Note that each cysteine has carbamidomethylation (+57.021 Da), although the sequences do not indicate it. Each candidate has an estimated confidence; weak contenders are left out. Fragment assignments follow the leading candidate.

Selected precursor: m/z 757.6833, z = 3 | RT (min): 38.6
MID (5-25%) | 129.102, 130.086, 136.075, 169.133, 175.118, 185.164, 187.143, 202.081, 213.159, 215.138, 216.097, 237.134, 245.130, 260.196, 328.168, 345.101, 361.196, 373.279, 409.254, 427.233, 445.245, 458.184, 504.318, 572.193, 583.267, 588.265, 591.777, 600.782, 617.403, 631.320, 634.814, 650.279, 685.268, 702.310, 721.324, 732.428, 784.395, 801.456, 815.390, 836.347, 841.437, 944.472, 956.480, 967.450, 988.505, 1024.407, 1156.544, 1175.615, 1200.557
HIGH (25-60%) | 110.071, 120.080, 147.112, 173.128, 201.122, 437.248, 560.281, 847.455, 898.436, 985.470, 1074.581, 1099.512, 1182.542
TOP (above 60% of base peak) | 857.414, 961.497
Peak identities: 175.12 y1; 361.20 y2; 650.28 y5; 721.32 y6; 836.35 y7; 1024.41 y9; 841.44 b9; 988.51 b10; 120.08 imm(F)
Possible sequences:
1. KAELGVDGAFTSAGMDASSDWR, 90%
Modifications: none
Molecular formula: C96H147N27O35S
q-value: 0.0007
Precursor neutral mass: 2270.028 Da
Probably mixed in: LVMTLVPEAPGVCK (2+), giving 147.11 y1; 213.16 b2; 445.25 b4; 560.28 y5; 631.32 y6; 857.41 y8; 956.48 y9

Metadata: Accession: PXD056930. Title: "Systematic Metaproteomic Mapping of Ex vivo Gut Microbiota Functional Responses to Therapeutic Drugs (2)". Digestion was done with trypsin. MS/MS on Orbitrap Exploris 480, fragmentation by HCD.